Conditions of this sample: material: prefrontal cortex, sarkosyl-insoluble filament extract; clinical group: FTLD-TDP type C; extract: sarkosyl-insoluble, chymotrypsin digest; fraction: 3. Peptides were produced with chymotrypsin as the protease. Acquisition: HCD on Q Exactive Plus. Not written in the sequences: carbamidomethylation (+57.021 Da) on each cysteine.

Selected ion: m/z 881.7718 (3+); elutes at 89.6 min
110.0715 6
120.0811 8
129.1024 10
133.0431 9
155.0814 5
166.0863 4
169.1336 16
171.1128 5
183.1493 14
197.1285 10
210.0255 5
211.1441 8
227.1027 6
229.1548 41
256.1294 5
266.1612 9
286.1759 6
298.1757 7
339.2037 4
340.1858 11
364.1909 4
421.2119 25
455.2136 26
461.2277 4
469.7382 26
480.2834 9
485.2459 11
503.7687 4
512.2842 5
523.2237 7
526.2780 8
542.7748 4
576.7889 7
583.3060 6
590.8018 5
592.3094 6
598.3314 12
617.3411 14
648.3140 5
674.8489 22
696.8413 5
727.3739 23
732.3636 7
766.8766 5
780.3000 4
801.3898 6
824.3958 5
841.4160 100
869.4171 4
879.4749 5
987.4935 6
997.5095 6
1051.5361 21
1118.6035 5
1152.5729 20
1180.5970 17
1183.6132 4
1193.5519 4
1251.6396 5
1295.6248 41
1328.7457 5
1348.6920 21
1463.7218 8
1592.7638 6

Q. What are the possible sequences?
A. RQAEIENPLEDPVTGDYVHKSVF (prob. 0.99)

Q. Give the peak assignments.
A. {"imm H": 110.0715, "imm F": 120.0811, "y_1": 166.0863, "PV-CO internal": 169.1336, "PL-CO internal": 183.1493, "PV internal": 197.1285, "PL internal": 211.1441, "HK internal": 266.1612, "PVT internal": 298.1757, "PLE internal": 340.1858, "b_6++": 364.1909, "b_7++": 421.2119, "PLED internal": 455.2136, "b_8-NH3++": 461.2277, "b_8++": 469.7382, "y_4": 480.2834, "b_4": 485.2459, "b_9++": 526.2780, "y_10++": 576.7889, "b_10++": 590.8018, "b_5": 598.3314, "y_5": 617.3411, "b_11++": 648.3140, "y_12++": 674.8489, "b_12++": 696.8413, "b_6": 727.3739, "y_13++": 732.3636, "b_7-NH3": 824.3958, "b_7": 841.4160, "y_7": 879.4749, "y_10": 1152.5729, "b_10": 1180.5970, "y_11": 1251.6396, "b_11": 1295.6248, "y_12": 1348.6920, "y_13": 1463.7218}

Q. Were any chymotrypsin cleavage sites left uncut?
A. Missed after L9 and Y17; count 2.

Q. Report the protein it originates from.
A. V-type proton ATPase 116 kDa subunit a 1 (ATP6V0A1, Q93050), residues 198 to 220.

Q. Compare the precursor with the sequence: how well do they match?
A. The m/z calculates to 881.7732, so the error is -1.5 ppm.

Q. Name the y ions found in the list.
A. y1, y4, y5, y7, y10, y11, y12 and y13.